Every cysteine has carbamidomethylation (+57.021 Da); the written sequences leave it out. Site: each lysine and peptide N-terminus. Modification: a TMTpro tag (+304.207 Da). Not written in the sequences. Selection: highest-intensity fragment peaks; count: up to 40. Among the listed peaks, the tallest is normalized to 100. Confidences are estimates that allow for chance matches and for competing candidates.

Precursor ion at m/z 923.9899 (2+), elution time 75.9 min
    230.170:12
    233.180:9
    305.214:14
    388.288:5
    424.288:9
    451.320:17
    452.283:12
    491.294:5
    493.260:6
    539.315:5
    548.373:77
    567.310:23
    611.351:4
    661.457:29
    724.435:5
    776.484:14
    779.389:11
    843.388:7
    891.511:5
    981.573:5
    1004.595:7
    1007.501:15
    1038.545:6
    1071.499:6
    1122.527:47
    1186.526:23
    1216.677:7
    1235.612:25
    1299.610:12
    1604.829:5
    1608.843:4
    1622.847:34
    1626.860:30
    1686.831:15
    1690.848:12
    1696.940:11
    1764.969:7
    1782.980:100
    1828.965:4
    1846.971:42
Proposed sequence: FDM(ox)ELDDLPK, almost certain, 99%
Formula: C70[13C]14H133N13[15N]4O26S
Calculated mass: 1845.9679 Da
Backbone bonds with an ion: 8 of 9
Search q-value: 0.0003
Precursor neutral mass: 1845.965 Da
Stretches of unproven order: M3-E4
Fragment annotation:
ion	m/z
tag ion	305.214
a1	424.288
y1	451.320
b1	452.283
a2	539.315
y2	548.373
b2	567.310
y3	661.457
y4	776.484
b4-CH4SO	779.389
b4	843.388
y5	891.511
y6	1004.595
b6-CH4SO	1007.501
b6	1071.499
b7-CH4SO	1122.527
b7	1186.526
y8-CH4SO	1216.677
b8-CH4SO	1235.612
b8	1299.610
p	1846.971

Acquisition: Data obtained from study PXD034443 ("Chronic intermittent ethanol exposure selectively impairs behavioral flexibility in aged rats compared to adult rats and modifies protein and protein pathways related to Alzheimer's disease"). The specimen is from Rattus norvegicus. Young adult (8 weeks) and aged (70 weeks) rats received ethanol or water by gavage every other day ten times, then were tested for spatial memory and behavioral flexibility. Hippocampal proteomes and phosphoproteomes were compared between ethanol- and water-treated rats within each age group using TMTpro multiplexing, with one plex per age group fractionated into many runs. Digested with trypsin. Recorded on Q Exactive HF.